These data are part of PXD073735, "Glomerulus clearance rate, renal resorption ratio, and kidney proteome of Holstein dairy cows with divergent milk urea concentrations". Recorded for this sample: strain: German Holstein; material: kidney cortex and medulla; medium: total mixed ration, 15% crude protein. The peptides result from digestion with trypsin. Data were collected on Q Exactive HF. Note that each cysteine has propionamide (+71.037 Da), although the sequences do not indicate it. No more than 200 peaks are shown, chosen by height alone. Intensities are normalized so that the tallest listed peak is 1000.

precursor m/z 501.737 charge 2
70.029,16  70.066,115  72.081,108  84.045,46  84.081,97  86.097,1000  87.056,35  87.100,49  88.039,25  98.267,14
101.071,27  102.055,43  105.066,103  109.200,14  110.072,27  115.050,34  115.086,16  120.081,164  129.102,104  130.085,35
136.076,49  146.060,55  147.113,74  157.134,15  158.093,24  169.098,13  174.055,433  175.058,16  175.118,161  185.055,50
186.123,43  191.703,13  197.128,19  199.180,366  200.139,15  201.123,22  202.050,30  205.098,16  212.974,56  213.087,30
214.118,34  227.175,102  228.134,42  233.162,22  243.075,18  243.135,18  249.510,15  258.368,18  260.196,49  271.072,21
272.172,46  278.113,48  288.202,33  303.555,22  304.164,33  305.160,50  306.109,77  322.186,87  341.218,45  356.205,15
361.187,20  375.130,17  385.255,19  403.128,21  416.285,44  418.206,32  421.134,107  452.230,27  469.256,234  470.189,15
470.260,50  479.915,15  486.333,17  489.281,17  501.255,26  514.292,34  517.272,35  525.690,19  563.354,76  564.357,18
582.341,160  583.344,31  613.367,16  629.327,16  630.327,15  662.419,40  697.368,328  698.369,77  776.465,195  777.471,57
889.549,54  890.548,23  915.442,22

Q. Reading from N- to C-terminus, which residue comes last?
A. R = arginine.

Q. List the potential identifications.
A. SW(diox)DIFFR - 0.90

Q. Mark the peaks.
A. {"86.097": "imm L/I", "697.368": "y5", "469.256": "y3", "120.081": "imm F", "175.118": "y1", "582.341": "y4", "421.134": "b3", "322.186": "y2", "306.109": "b2", "698.369": "y5 M+1", "470.260": "y3 M+1", "305.160": "y2-NH3", "87.100": "imm L/I M+1", "278.113": "a2", "583.344": "y4 M+1", "452.230": "y3-NH3", "88.039": "imm D", "158.093": "y1-NH3", "915.442": "y6", "403.128": "b3-H2O"}

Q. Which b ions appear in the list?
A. b2 and b3.

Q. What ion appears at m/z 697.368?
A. Peak m/z 697.368 -> y5: the last 5 residues (DIFFR), charge 1+.